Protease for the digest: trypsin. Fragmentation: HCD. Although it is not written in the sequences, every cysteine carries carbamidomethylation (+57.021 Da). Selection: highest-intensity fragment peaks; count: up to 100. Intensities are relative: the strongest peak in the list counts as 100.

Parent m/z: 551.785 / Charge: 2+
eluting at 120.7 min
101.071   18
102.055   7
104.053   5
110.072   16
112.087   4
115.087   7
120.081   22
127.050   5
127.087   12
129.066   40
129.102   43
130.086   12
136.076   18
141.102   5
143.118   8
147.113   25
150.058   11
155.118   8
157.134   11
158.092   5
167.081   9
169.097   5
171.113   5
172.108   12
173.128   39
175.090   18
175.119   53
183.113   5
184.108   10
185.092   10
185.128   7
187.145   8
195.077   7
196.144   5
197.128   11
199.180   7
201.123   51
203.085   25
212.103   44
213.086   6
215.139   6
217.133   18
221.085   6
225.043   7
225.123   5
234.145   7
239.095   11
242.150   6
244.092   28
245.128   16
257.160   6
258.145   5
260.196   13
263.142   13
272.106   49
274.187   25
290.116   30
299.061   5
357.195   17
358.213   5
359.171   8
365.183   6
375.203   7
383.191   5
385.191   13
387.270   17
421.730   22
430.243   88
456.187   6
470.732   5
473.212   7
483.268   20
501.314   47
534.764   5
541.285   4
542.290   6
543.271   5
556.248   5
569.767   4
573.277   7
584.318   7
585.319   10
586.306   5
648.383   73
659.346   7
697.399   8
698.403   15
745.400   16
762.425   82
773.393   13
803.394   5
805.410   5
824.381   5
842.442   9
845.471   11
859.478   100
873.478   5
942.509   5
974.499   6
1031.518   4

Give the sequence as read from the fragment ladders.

The precursor at m/z 551.785 with charge 2+ has a neutral mass of 1101.555 Da.

Starting from water plus a proton (19.018), the y series reads from the C-terminus:
y1 175.119: +156.101 = R
y2 274.187: +99.068 = V
y3 387.270: +113.083 = L/I
y4 501.314: +114.044 = N
y5 648.383: +147.069 = F
y6 762.425: +114.042 = N
y7 859.478: +97.053 = P
y8 974.499: +115.021 = D
y9 1031.518: +57.019 = G
Delta (MH+ - last y): 71.04 = A

b series (read from the N-terminus; start 1.007, a proton):
b? 129.066: +128.059 = a gap (could be Q, or A + G, in either order)
b? 244.092: +115.026 = D

The peptide in the match is AGDPNFNIVR, at 1101.557 Da by calculation. The masses do not tell L from I, so that choice is not read from the ladders.

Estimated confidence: almost certain
Labelled peaks:
859.478	y7
430.243	y7++
762.425	y6
648.383	y5
175.119	y1
501.314	y4
212.103	int PN
129.066	b2
244.092	b3
274.187	y2
421.730	y7-NH3++
120.081	imm F
101.071	a2
387.270	y3
745.400	y6-NH3
184.108	int PN-CO
185.092	int DP-CO
359.171	int PNF
375.203	int FNI
473.212	int PNFN
213.086	int DP
257.160	y2-NH3
974.499	y8
543.271	parent-NH3++
158.092	y1-NH3
1031.518	y9
112.087	imm R-NH3